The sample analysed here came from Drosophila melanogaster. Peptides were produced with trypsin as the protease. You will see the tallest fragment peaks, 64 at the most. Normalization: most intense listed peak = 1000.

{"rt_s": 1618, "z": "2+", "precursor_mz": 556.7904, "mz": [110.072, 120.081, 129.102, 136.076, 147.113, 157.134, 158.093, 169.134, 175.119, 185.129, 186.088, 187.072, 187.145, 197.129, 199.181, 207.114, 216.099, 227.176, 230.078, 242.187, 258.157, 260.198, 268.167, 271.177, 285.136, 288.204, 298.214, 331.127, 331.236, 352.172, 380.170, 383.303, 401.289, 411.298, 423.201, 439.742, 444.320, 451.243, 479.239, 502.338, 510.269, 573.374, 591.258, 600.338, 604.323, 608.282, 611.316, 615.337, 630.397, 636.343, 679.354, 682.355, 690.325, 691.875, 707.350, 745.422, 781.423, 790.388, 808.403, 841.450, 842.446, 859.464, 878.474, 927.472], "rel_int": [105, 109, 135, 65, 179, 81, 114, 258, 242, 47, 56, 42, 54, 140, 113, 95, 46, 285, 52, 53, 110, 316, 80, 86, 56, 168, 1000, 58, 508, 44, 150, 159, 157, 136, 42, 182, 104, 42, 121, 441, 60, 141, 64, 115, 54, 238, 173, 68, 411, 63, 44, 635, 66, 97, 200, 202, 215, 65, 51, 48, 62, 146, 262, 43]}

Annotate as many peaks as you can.
m/z 120.081: immonium F
m/z 136.076: immonium Y
m/z 158.093: y1-NH3+
m/z 175.119: y1+
m/z 207.114: a2+
m/z 268.167: int PVA
m/z 439.742: y8++
m/z 510.269: y4+
m/z 611.316: y5+
m/z 682.355: y6+
m/z 781.423: y7+
m/z 878.474: y8+

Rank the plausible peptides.
* FSPVATATYR | 99%
Likely interfering peptide: NAGHVEVTNDGATILR, charge 3, m/z 556.29; its peaks: b2+ 186.088, y2+ 288.204, b4+ 380.170, y3+ 401.289, b5+ 479.239, y4+ 502.338, y5+ 573.374, b6+ 608.282, y6+ 630.397, b7+ 707.350, y7+ 745.422, b8+ 808.403, y8+ 859.464